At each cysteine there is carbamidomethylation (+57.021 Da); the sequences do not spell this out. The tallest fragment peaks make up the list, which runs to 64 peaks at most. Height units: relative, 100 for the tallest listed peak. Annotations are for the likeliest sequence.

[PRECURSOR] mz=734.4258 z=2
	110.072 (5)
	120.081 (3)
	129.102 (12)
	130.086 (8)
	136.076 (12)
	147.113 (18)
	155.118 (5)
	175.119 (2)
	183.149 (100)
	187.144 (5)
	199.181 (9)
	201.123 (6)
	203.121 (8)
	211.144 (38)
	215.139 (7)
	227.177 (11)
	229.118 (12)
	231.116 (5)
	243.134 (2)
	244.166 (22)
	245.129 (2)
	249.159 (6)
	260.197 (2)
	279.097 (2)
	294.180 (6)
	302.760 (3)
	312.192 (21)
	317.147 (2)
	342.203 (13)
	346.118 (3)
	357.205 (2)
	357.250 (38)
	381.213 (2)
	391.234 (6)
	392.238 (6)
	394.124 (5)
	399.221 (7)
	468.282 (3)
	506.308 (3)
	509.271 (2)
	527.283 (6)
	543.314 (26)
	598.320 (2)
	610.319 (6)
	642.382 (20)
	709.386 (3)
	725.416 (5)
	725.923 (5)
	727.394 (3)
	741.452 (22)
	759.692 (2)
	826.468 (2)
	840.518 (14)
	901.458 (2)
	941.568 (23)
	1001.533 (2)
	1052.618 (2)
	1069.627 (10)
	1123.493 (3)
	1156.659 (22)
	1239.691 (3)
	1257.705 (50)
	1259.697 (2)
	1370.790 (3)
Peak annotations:
ion	m/z
y1 +K	147.113
y2 +L	260.197
y3 +P	357.250
y5 +GE	543.314
y6 +V	642.382
y7 +V	741.452
y8 +V	840.518
y9 +T	941.568
y10 +Q	1069.627
y11 +S	1156.659
y12 +T	1257.705
y13 +I	1370.790
b2 +PI	211.144
b3 +T	312.192
b4 +S	399.221
b5 +Q	527.283
b7 +TV	727.394
b8 +V	826.468
y1-H2O	129.102
y1-NH3	130.086
y4-H2O	468.282
y12-H2O	1239.691
b3-H2O	294.180
b4-H2O	381.213
b5-H2O	509.271
b6-H2O	610.319
b7-H2O	709.386
a2	183.149
parent-H2O^2+	725.416
internal IT-CO	187.144
internal TV	201.123
internal IT	215.139
internal TSQ	317.147
parent-H2O^2+ 13C	725.923
ID: PITSQTVVVGEPLK (confidence 99%)
Mods: none
Matched intensity: 76%
Bonds covered: 12 of 13
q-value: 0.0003
Species: Drosophila melanogaster
Observed mass: 1466.837 Da

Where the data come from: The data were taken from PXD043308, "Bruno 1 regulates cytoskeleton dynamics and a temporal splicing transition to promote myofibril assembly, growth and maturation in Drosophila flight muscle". The sample under study is from Drosophila melanogaster. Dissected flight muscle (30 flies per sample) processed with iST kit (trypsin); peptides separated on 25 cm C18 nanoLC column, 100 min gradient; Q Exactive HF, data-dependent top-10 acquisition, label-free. The digest was prepared with trypsin. Fragmentation by HCD; spectra measured on Q Exactive HF.